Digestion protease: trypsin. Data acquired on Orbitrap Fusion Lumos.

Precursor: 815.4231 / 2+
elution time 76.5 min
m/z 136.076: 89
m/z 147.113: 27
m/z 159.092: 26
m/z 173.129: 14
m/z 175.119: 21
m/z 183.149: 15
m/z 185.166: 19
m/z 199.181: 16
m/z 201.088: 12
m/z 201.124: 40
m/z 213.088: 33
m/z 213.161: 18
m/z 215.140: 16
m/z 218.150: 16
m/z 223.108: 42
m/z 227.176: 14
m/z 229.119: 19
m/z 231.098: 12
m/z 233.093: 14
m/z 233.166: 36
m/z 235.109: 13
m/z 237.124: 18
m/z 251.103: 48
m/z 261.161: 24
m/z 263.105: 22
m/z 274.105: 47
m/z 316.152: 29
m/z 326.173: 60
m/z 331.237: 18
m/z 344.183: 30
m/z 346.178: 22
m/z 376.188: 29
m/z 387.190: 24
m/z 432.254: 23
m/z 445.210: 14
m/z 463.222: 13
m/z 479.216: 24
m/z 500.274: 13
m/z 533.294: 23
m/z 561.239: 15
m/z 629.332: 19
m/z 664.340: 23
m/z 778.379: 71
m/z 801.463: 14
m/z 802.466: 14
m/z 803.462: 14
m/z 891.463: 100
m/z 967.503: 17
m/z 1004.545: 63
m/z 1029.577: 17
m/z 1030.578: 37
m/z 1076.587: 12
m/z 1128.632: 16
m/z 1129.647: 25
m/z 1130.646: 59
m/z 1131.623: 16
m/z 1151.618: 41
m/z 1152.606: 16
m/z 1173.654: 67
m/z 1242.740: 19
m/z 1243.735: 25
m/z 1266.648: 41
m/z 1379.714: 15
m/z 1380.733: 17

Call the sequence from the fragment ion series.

The precursor appears at m/z 815.4231 with charge 2+; its neutral mass is 1628.832 Da.

y fragments, read from the C-terminus, starting with one water and one proton (19.018):
y1 147.113: +128.095 = K
y2 218.150: +71.037 = A
y3 331.237: +113.087 = L/I
y5 533.294: +202.057 = a gap that may be D + S (this step gives no order)
y6 664.340: +131.046 = M
y7 778.379: +114.039 = N
y8 891.463: +113.084 = L/I
y9 1004.545: +113.082 = L/I
y10 1151.618: +147.073 = F
y11 1266.648: +115.030 = D
Step from the final y ion to the whole peptide (MH+): 363.19 = an open gap

b ladder, starting at 1.007 for a proton, read from the N-terminus:
b2 251.103: +250.096 = a gap that may be S + Y (this step gives no order)
b4 479.216: +228.113 = a gap that may be D + L/I, or E + V, or M + P (this step gives no order)

The complement of y 1266.648 lies 113.10 from b 251.103: L/I

These steps get as far as <gap 250.096>LDFLLNM<gap 202.057>LAK, leaving the gaps open. Leu and Ile weigh the same, so both are written L.

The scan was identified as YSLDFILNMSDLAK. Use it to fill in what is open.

YS weighs 250.095, for the gap of 250.096.
SD weighs 202.059, for the gap of 202.057.
Peptide mass: 1628.812 Da (calculated).

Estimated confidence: highly likely, 90%
Annotated peaks:
y1: 147.113
y2: 218.150
y3: 331.237
y5: 533.294
y6: 664.340
y7: 778.379
y8: 891.463
y9: 1004.545
y10: 1151.618
y11: 1266.648
b2: 251.103
b4: 479.216
y2-17: 201.124
b2-18: 233.093
b3-18: 346.178
a2: 223.108
int IL-28: 199.181
int IL: 227.176
int LD: 229.119
int FI-28: 233.166
int DF-28: 235.109
int FI: 261.161
int DF: 263.105
int SLD: 316.152
int LDF: 376.188
int SDLA: 387.190
int SLDF: 463.222
Imm-Y: 136.076